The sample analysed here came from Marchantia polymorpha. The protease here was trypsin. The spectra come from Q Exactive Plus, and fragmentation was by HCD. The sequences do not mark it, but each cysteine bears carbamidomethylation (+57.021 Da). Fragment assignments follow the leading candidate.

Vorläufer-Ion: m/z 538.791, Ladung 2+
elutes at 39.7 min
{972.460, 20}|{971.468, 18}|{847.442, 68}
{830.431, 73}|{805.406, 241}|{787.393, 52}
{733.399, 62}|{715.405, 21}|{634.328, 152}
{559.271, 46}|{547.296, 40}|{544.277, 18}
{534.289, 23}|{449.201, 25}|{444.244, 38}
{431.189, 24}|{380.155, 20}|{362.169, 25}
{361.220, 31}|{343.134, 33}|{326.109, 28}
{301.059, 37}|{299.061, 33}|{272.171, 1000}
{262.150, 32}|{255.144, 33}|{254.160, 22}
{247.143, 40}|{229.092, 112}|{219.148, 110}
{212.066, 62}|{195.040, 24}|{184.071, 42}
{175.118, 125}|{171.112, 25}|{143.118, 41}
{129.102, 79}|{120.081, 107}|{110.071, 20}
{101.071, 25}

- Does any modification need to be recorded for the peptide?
  The answer is no.

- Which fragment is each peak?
  175.118 = y1 +R | 272.171 = y2 +P | 715.405 = y6 | 830.431 = y7 +D | 247.143 = b2 +FV | 362.169 = b3 +D | 449.201 = b4 +S | 805.406 = b7 +LKD | 254.160 = y2-H2O | 255.144 = y2-NH3 | 431.189 = b4-H2O | 544.277 = b5-H2O | 787.393 = b7-H2O | 219.148 = a2 | 444.244 = int(DSLK) | 120.081 = imm. F

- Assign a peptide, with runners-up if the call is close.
  FVDSLKDPR
Conf.: almost certain, 99%
Further peaks fit a co-eluting peptide: NNNVSWVSR/2 at m/z 538.27, with 229.092 = b2 | 262.150 = y2 | 343.134 = b3 | 361.220 = y3 | 547.296 = y4 | 634.328 = y5 | 733.399 = y6 | 847.442 = y7